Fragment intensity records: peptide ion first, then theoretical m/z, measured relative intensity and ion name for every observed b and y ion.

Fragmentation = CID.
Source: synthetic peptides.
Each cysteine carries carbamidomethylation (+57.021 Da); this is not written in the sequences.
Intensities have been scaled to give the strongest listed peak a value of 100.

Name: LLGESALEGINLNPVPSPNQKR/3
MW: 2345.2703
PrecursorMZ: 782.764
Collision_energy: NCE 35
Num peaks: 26
413.239 6 b4
511.791 4 y9^2
568.812 4 y10^2
571.309 3 b6
625.354 2 y11^2
642.368 1 y5
682.376 8 y12^2
684.393 3 b7
738.918 4 y13^2
767.428 27 y14^2
813.435 3 b8
826.453 13 y7
831.950 22 y15^2
870.457 1 b9
888.492 24 y16^2
924.010 16 y17^2
925.521 5 y8
967.526 32 y18^2
983.541 2 b10
1022.574 3 y9
1032.048 6 y19^2
1060.558 100 y20^2
1097.584 1 b11
1117.100 5 y21^2
1210.668 1 b12
1324.711 2 b13

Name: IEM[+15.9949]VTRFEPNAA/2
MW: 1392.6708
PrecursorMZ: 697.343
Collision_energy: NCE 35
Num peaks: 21
275.135 2 y3
372.188 45 y4
390.169 3 b3
489.238 2 b4
501.230 6 y5
511.752 1 b8^2
560.279 3 b9^2
576.279 2 y10^2
590.285 6 b5
617.300 12 b10^2
640.801 3 y11^2
648.299 6 y6
652.819 79 b11^2
746.387 9 b6
804.400 4 y7
893.455 15 b7
905.448 6 y8
1004.516 5 y9
1022.498 100 b8
1119.550 2 b9
1151.551 4 y10

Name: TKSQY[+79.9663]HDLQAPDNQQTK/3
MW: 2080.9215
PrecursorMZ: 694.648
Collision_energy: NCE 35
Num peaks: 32
230.150 3 b2
248.160 1 y2
415.704 20 y7^2
451.222 8 y8^2
470.682 9 b7^2
504.278 3 y4
515.252 2 y9^2
527.224 15 b8^2
571.794 5 y10^2
591.253 64 b9^2
618.321 33 y5
626.772 74 b10^2
675.298 3 b11^2
688.270 1 b5
733.348 12 y6
789.833 2 b13^2
819.351 2 y13^2
825.329 3 b6
830.400 100 y7
853.862 3 b14^2
883.381 3 y14^2
901.437 35 y8
917.891 14 b15^2
926.897 43 y15^2
940.356 6 b7
968.415 4 b16^2
1029.496 6 y9
1053.440 4 b8
1142.580 3 y10
1181.499 4 b9
1252.536 8 b10
1257.607 1 y11

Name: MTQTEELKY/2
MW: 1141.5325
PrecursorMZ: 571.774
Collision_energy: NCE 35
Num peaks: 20
182.081 32 y1
233.095 26 b2
276.655 2 y4^2
310.176 69 y2
361.154 7 b3
391.700 2 y6^2
423.260 32 y3
455.729 28 y7^2
462.202 13 b4
481.237 29 b8^2
506.253 15 y8^2
552.303 28 y4
591.244 14 b5
681.345 26 y5
720.287 23 b6
782.393 72 y6
833.371 100 b7
910.452 79 y7
961.466 72 b8
1011.499 34 y8

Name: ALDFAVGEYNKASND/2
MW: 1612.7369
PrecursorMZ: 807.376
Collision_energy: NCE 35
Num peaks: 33
248.088 5 y2
300.155 6 b3
335.120 10 y3
406.157 10 y4
447.224 3 b4
470.704 1 y8^2
499.215 1 y9^2
518.261 21 b5
534.252 11 y5
548.749 1 y10^2
584.267 1 y11^2
604.801 4 b11^2
617.329 55 b6
640.320 18 b12^2
648.295 18 y6
657.802 6 y12^2
674.351 18 b7
683.836 12 b13^2
715.315 4 y13^2
740.857 36 b14^2
771.857 2 y14^2
811.358 1 y7
940.401 14 y8
966.457 15 b9
997.422 100 y9
1080.500 14 b10
1096.491 32 y10
1167.528 10 y11
1208.595 23 b11
1279.632 53 b12
1314.596 3 y12
1366.664 36 b13
1429.623 2 y13